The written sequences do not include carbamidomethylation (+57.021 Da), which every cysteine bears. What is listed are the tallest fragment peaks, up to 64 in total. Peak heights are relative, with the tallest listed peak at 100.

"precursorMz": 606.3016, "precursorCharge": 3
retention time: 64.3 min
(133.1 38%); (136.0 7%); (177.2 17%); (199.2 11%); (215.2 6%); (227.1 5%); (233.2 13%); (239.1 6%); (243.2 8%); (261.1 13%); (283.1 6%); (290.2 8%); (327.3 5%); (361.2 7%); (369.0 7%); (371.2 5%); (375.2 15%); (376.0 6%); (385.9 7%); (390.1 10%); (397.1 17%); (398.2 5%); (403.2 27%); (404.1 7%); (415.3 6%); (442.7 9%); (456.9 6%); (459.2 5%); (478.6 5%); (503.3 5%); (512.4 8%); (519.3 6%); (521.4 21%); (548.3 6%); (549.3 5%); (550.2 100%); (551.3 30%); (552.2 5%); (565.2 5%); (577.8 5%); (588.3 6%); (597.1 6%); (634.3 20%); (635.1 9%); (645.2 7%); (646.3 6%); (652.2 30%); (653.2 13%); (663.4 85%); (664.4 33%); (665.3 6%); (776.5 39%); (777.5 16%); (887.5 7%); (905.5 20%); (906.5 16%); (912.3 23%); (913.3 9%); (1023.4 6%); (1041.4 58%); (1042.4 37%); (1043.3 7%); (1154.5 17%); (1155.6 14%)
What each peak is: 290.2 = y2 | 403.2 = y3 | 550.2 = y4 | 663.4 = y5 | 776.5 = y6 | 905.5 = y7 | 397.1 = b4 | 199.2 = b4²⁺ | 565.2 = b6 | 283.1 = b6²⁺ | 652.2 = b7 | 375.2 = b8²⁺ | 912.3 = b9 | 456.9 = b9²⁺ | 1041.4 = b10 | 521.4 = b10²⁺ | 1154.5 = b11 | 577.8 = b11²⁺ | 887.5 = y7-H2O | 1023.4 = b10-H2O | 512.4 = b10-H2O²⁺ | 634.3 = b7-H2O or b12²⁺ | 136.0 = imm(Y) | 398.2 = b4 iso1 | 404.1 = y3 iso1 | 551.3 = y4 iso1 | 653.2 = b7 iso1 | 664.4 = y5 iso1 | 777.5 = y6 iso1 | 913.3 = b9 iso1 | 1042.4 = b10 iso1 | 1155.6 = b11 iso1
Candidate: DSGHPASPYEIIFLRD [near certain]
Modifications: none; Theoretical neutral mass: 1815.8792 Da; Precursor mass error: +2.1 ppm; Explained intensity: 72%; Backbone bonds with an ion: 10 of 15; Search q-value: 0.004; Peptide ends: one end was not made by the enzyme; Residues whose order the peaks leave open: D1-H4, P5-A6, R15-D16

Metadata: Sample origin: Sus scrofa domesticus. The sample: strain: Duroc; material: seminal plasma extracellular vesicles; method: nano-LC C18, Orbitrap Fusion Lumos, positive mode, data-dependent acquisition. The sample was digested using trypsin. Which fragmentation method? HCD. Fragment masses are of low resolution, good to about 0.5 m/z.